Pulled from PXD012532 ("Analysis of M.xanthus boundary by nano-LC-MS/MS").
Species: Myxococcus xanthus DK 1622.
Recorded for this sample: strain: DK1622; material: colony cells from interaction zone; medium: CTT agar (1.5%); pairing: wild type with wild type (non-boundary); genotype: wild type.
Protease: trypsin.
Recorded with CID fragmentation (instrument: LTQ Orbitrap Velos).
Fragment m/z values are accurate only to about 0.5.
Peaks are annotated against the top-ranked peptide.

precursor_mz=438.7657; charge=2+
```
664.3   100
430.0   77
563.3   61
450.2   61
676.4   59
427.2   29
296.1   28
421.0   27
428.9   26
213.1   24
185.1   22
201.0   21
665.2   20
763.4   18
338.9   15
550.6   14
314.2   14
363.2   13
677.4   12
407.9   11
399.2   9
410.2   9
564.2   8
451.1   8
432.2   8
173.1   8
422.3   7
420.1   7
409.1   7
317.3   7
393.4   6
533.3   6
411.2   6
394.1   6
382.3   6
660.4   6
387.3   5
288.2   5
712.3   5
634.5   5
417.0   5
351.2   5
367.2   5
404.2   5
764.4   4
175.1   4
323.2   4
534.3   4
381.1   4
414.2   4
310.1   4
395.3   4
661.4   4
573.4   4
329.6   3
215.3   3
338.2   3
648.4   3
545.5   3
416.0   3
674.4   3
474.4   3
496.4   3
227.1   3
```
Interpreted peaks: 175.1 y1 | 363.2 y3 | 450.2 y4 | 563.3 y5 | 676.4 y6 | 338.9 y6 2+ | 763.4 y7 | 201.0 b2 | 314.2 b3 | 427.2 b4 | 432.2 y4-H2O | 296.1 b3-H2O | 173.1 a2 | 674.4 a7 | 430.0 prec-H2O 2+ | 451.1 y4 isotope | 564.2 y5 isotope | 677.4 y6 isotope | 764.4 y7 isotope
Proposed peptide: ISILSTSR (fairly confident, 90%)
Molecular formula: C37H69N11O13
Precursor mass error: +10.5 ppm
Bonds covered: 6 of 7
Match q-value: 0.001
Source protein: Small ribosomal subunit protein uS8 (rpsH, Q1D761)
Location: 109-116
Precursor neutral mass: 875.517 Da
Termini: one end was not made by the enzyme